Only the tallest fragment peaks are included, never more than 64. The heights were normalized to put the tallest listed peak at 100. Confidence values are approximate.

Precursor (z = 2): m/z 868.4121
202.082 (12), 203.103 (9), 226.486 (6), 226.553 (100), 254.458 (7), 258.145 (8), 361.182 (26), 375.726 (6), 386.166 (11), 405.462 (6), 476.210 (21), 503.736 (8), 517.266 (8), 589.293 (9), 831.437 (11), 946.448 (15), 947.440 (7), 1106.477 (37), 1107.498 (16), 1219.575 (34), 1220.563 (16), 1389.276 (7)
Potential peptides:
1. TTSNLLC(+57.02)DIELN(+0.98)GER 0.99
Modified residues: carbamidomethylation on C7 and deamidation on N12
Formula: C70H118N20O29S
Precursor mass error: +0.1 ppm
Matched intensity: 51%
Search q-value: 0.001
Precursor neutral mass: 1734.810 Da
Order taken from the database: S3-L5, I9-E10, G13-R15
Annotated peaks: 361.182 y3; 476.210 y4; 589.293 y5; 831.437 y7; 946.448 y8; 1106.477 y9; 1219.575 y10; 203.103 b2; 517.266 b5; 386.166 b4-H2O; 202.082 int. SN

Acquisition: The sample analysed here came from Fervidobacterium gondwanense DSM 13020. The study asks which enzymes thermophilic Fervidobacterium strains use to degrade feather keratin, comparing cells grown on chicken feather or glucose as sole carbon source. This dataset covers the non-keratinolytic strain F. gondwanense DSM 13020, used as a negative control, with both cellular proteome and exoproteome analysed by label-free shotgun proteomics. Sample conditions: strain: DSM 13020; genome: CP126501. The sample was digested using trypsin. Which instrument? Orbitrap Exploris 480.